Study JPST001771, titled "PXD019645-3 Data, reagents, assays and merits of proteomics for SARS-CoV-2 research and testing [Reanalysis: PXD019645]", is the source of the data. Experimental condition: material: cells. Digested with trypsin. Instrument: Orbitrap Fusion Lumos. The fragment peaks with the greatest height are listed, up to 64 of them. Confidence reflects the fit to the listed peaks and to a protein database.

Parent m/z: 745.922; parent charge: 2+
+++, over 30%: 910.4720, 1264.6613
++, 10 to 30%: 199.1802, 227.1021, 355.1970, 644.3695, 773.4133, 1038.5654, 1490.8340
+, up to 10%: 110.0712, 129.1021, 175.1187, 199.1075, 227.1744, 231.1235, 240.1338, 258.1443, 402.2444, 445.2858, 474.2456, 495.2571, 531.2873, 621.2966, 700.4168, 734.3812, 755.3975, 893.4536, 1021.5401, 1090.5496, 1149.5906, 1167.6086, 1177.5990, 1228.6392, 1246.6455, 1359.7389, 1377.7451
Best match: LLPEKHEIENLR (confident, 99%)
Calculated monoisotopic mass: 1489.8253 Da
Share of listed intensity explained: 93%
Cleavages seen: 10 of 11
Observed mass: 1489.829 Da
Order taken from the database: N10-L11
Peak labels: y1 at 175.1187 | y3 at 402.2444 | y4 at 531.2873 | y5 at 644.3695 | y6 at 773.4133 | y7 at 910.4720 | y8 at 1038.5654 | y9 at 1167.6086 | y10 at 1264.6613 | y11 at 1377.7451 | b2 at 227.1744 | y6-H2O at 755.3975 | y7-NH3 at 893.4536 | y8-NH3 at 1021.5401 | y9-H2O at 1149.5906 | y10-H2O at 1246.6455 | y11-H2O at 1359.7389 | b6-H2O at 700.4168 | a2 at 199.1802 | parent at 1490.8340 | PE-CO internal at 199.1075 | PE internal at 227.1021 | EK-H2O internal at 240.1338 | EK internal at 258.1443 | PEK internal at 355.1970 | PEKHE internal at 621.2966 | PEKHEI internal at 734.3812 | immonium H at 110.0712